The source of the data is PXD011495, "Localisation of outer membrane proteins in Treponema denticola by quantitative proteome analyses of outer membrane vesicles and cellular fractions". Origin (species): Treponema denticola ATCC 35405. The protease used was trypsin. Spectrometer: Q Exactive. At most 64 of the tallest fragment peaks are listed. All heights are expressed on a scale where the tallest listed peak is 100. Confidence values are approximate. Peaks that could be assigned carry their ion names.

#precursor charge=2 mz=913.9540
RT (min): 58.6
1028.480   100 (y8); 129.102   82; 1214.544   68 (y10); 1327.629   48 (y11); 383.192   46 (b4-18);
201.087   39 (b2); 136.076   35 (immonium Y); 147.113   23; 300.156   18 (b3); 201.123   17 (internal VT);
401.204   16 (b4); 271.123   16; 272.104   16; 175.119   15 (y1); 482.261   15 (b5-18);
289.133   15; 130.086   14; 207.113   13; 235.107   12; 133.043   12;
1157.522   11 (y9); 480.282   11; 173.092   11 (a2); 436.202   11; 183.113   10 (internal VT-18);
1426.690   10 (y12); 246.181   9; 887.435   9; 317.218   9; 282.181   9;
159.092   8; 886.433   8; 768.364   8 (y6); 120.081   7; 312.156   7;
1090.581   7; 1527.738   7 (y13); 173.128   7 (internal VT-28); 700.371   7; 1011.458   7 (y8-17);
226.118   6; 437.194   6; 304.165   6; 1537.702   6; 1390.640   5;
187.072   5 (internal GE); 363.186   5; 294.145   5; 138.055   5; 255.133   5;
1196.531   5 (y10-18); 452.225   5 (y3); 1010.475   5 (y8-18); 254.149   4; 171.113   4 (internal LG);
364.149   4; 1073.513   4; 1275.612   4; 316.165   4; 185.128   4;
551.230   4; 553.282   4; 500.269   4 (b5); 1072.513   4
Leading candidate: AEVTVLGEPYSQTNYR
Confidence: 0.99
Runners-up: n/a
Modifications: none | Precursor error: +4.8 ppm | Intensity explained: 57% | Cleavages seen: 10 of 15 | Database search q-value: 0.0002 | Taxon: Treponema denticola | Stretches of unproven order: A1-E2, P9-Y10, S11-T13, N14-Y15
Likely co-fragmented peptide: C[Carbamidomethyl]KFDTTWGEGYYAVK (2+), giving y1 147.113; y2 246.181; b2 289.133; y3 317.218; b3 436.202; y4 480.282; b4 551.230; y6 700.371; y8 886.433; y9 1072.513